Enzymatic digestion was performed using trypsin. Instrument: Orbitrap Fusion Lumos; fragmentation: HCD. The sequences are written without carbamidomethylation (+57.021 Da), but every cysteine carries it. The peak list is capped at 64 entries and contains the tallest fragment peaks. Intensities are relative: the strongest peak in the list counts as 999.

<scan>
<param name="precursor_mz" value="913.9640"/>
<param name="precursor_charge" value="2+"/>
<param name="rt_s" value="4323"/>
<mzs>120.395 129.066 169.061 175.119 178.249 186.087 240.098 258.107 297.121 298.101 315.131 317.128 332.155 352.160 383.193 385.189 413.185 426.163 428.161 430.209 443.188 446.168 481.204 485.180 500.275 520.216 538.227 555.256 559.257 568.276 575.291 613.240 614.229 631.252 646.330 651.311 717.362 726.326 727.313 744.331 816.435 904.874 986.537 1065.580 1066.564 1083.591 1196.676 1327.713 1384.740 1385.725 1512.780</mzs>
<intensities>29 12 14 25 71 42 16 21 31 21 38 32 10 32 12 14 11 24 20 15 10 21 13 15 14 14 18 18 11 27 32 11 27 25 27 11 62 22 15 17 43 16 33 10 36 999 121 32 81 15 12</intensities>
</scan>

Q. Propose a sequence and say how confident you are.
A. GQEQGMIPGLVAAGANSAR - 99%

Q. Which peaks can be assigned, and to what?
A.
AG internal 129.066
b2-NH3 169.061
y1 175.119
b2 186.087
QE-H2O internal 240.098
QE internal 258.107
b3-H2O 297.121
b3-NH3 298.101
b3 315.131
QGM internal 317.128
b4-NH3 426.163
y4-NH3 430.209
b4 443.188
EQGM internal 446.168
y6 575.291
b6-H2O 613.240
b6-NH3 614.229
b6 631.252
y7 646.330
y8 717.362
b7-H2O 726.326
b7-NH3 727.313
b7 744.331
y9 816.435
y11 986.537
y12-H2O 1065.580
y12-NH3 1066.564
y12 1083.591
y13 1196.676
y14 1327.713
y15 1384.740

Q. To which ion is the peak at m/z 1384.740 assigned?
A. At m/z 1384.740 the ion is y15, which denotes the last 15 residues (GMIPGLVAAGANSAR), charge 1+.

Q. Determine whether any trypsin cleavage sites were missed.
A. Missed cleavages: none.